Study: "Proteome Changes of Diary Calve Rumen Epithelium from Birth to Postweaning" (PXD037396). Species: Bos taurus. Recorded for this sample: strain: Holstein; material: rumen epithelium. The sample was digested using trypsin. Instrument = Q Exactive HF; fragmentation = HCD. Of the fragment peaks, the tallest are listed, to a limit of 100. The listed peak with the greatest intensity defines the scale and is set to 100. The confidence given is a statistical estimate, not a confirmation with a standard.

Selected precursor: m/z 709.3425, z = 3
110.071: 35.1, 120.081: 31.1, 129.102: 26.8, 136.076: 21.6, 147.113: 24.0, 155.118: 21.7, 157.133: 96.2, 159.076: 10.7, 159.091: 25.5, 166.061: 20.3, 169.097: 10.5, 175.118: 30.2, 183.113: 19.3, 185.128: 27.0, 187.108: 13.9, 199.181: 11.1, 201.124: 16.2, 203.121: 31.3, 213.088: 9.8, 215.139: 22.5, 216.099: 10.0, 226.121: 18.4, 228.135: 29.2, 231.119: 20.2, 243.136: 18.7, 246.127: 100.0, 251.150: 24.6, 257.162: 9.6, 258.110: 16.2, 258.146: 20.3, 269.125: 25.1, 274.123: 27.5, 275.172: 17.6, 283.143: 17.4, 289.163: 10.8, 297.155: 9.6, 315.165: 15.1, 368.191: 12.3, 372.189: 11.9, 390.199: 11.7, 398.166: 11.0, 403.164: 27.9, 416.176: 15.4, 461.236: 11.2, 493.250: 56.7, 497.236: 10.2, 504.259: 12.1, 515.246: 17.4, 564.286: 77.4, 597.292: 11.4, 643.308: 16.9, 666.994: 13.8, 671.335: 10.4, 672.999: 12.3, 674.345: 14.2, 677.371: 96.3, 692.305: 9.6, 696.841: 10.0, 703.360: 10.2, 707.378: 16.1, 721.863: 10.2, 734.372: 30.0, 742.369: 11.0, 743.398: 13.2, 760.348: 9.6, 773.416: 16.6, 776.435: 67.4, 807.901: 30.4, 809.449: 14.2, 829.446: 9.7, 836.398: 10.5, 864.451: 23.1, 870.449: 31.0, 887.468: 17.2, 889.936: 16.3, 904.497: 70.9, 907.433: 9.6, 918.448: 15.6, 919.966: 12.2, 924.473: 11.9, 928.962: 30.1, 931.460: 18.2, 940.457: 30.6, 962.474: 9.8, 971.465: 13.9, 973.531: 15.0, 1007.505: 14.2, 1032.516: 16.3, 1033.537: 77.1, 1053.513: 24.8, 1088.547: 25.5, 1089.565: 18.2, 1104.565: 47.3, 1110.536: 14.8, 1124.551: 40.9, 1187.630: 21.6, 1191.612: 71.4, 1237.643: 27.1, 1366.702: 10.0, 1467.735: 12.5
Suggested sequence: AIEDLDGAHVC(+57.02)Q(+0.98)LLEADQK
Confidence in the match: likely
Alternative assignments: AIEDLDGAHVC(+57.02)QLLEADQK as its M+1 isotope (unlikely)
The 1 Da shift has two readings: isotope or deamidation.
Annotation for the leading candidate:
157.133 a2
110.071 immonium H
185.128 b2
129.102 y1-H2O
147.113 y1
258.146 y2-NH3
231.119 y4^2+
275.172 y2
971.465 y17^2+
372.189 y3-H2O
390.199 y3
461.236 y4
671.335 y11^2+
703.360 y6
760.348 b14-NH3^2+
257.162 y2-H2O